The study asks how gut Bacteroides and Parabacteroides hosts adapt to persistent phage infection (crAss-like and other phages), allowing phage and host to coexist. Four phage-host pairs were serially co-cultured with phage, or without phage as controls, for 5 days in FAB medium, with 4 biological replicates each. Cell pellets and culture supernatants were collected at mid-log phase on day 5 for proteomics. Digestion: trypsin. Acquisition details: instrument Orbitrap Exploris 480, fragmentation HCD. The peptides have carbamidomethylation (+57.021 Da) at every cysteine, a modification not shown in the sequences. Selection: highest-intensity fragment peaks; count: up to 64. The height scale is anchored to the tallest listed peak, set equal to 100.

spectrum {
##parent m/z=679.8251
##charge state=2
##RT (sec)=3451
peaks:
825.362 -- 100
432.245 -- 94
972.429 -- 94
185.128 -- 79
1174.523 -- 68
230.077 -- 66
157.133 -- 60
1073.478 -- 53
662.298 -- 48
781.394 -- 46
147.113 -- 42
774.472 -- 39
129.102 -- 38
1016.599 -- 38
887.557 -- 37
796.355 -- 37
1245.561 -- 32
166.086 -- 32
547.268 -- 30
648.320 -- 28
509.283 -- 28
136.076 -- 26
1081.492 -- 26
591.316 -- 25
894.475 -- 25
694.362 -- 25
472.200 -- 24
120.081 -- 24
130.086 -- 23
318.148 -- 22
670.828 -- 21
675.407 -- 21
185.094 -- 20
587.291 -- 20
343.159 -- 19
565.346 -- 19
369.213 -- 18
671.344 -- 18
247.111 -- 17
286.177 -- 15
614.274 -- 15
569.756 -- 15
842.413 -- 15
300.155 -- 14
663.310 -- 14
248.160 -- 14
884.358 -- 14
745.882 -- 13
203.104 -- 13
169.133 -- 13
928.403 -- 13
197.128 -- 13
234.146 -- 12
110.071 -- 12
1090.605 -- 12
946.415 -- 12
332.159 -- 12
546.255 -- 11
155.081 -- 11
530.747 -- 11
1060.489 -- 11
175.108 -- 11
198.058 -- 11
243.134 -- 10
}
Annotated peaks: 120.081 Imm-F, 129.102 y1-H2O, 130.086 y1-NH3, 136.076 Imm-Y, 147.113 y1, 157.133 a2, 175.108 int(TT-CO), 185.094 int(TT-H2O), 185.128 b2, 203.104 int(TT), 234.146 y2, 286.177 b3, 369.213 b4-H2O, 432.245 y4, 547.268 y5, 614.274 y11-H2O++, 662.298 y6, 670.828 precursor-H2O++, 825.362 y7, 972.429 y8, 1073.478 y9, 1174.523 y10, 1245.561 y11
Best hit: IATTFYDDPTSK
How sure: 0.99
Modifications: none; Monoisotopic mass: 1357.6402 Da; Matched intensity: 52%; Bonds covered: 10 of 11; Species: Bacteroides intestinalis; Neutral mass: 1357.636 Da
Likely also present: DNLEIVKEGITK (2+, m/z 679.88): 230.077 b2, 248.160 y2, 343.159 b3, 472.200 b4, 675.407 y6, 774.472 y7, 887.557 y8, 1016.599 y9